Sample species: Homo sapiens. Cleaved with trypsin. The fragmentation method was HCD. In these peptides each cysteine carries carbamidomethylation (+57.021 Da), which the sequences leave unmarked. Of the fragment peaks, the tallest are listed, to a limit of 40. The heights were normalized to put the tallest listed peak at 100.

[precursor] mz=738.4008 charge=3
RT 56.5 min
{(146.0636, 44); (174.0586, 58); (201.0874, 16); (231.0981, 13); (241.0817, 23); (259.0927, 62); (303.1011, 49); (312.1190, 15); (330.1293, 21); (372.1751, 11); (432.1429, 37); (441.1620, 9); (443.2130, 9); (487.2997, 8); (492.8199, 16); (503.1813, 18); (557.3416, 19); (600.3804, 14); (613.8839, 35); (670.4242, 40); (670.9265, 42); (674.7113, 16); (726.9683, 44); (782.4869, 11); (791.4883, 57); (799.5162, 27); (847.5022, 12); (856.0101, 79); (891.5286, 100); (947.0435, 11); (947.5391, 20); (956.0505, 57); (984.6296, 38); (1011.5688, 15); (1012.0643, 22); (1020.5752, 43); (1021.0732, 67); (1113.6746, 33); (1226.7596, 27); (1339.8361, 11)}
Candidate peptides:
1. (+42.01)-MEEAEELLLEGKKALQLAR [very strong, 99%]
Modified residues: acetylation on the N-terminus
Molecular formula: C96H165N25O32S
Calculated mass: 2212.1773 Da
Precursor error: +1.5 ppm
Share of listed intensity explained: 98%
Bond coverage: 13 of 18
Source protein: Zinc finger protein 408 (ZNF408, Q9H9D4)
Protein positions: 1-19
Protein's organism: Homo sapiens
Measured neutral mass: 2212.181 Da
Ion assignments:
* 146.0636 = a1
* 174.0586 = b1
* 201.0874 = int EA
* 231.0981 = int EE-CO
* 241.0817 = int EE-H2O
* 259.0927 = int EE
* 303.1011 = b2
* 312.1190 = int EEA-H2O
* 330.1293 = int EEA
* 372.1751 = int EEL
* 432.1429 = b3
* 443.2130 = int AEEL
* 487.2997 = y4
* 492.8199 = y9^2+
* 503.1813 = b4
* 557.3416 = y10^2+
* 600.3804 = y5
* 613.8839 = y11^2+
* 670.4242 = y12^2+
* 670.9265 = y12^2+ isotope
* 726.9683 = y13^2+
* 782.4869 = y7-NH3
* 791.4883 = y14^2+
* 799.5162 = y7
* 847.5022 = y15-NH3^2+
* 856.0101 = y15^2+
* 891.5286 = y16^2+
* 947.0435 = y17-H2O^2+
* 947.5391 = y17-NH3^2+
* 956.0505 = y17^2+
* 984.6296 = y9
* 1011.5688 = y18-H2O^2+
* 1012.0643 = y18-NH3^2+
* 1020.5752 = y18^2+
* 1021.0732 = y18^2+ isotope
* 1113.6746 = y10
* 1226.7596 = y11
* 1339.8361 = y12